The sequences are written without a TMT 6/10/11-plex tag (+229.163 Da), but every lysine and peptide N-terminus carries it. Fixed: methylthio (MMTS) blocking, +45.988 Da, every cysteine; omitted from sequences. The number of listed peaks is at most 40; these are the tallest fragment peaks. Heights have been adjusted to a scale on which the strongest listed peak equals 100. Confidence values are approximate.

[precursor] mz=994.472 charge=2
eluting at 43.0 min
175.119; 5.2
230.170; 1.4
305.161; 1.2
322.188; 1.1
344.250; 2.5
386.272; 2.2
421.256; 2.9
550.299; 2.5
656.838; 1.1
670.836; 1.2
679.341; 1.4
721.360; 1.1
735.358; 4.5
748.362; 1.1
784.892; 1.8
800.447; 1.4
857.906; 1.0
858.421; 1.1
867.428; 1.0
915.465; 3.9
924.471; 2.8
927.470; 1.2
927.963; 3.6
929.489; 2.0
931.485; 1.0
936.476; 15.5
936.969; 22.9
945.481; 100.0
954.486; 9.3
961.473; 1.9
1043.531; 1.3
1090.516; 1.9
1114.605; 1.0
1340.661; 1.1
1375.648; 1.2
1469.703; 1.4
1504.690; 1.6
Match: REVGEENVS[+79.9663]EEVFR
Confidence: 99%
PTMs: phosphorylation on S9
Formula: C78[13C]4H132N22[15N]O32P
Bond coverage: 9 of 13
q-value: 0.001
Protein match: Histidine-rich calcium-binding protein (Hrc, Q9WVE4)
Neutral mass: 1986.929 Da
Specificity: one end was not made by the enzyme
Order not fixed by the main ion series: E2-E5, V8-S9
Matched peaks:
175.119; 5.2 y_1
230.170; 1.4 tag ion
305.161; 1.2 y_2-NH3
322.188; 1.1 y_2
344.250; 2.5 none
386.272; 2.2 b_1
421.256; 2.9 y_3
550.299; 2.5 y_4
656.838; 1.1 none
670.836; 1.2 b_10-H3PO4++
679.341; 1.4 y_5
721.360; 1.1 none
735.358; 4.5 b_11-H3PO4++
748.362; 1.1 y_6-H3PO4
784.892; 1.8 b_12-H3PO4++
800.447; 1.4 b_5
857.906; 1.0 none
858.421; 1.1 b_13-H3PO4++
867.428; 1.0 none
915.465; 3.9 none
924.471; 2.8 none
927.470; 1.2 none
927.963; 3.6 none
929.489; 2.0 b_6
931.485; 1.0 none
936.476; 15.5 none
936.969; 22.9 none
945.481; 100.0 prec-H3PO4++
954.486; 9.3 none
961.473; 1.9 y_8-H3PO4
1043.531; 1.3 b_7
1090.516; 1.9 y_9-H3PO4
1114.605; 1.0 none
1340.661; 1.1 b_10-H3PO4
1375.648; 1.2 y_12-H3PO4
1469.703; 1.4 b_11-H3PO4
1504.690; 1.6 y_13-H3PO4

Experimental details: The sample analysed here came from Mus musculus. Tissue proteins extracted, trypsin digested, TMT 10-plex labeled and pooled; acetyl-lysine immunoaffinity enrichment, then TiO2 phosphopeptide enrichment of flow-through; 2D nanoLC-MS/MS on Dionex UltiMate 3000 with Orbitrap Fusion Lumos, MS2 quantification. The sample: strain: C57BL/6J; material: quadriceps muscle; extract: TiO2 phosphopeptide enrichment (acetyl-lysine flow-through); sex: male; mixed groups: young, aged, aged + Corylin, pooled reference. Peptides were produced with trypsin as the protease. MS used: Orbitrap Fusion Lumos.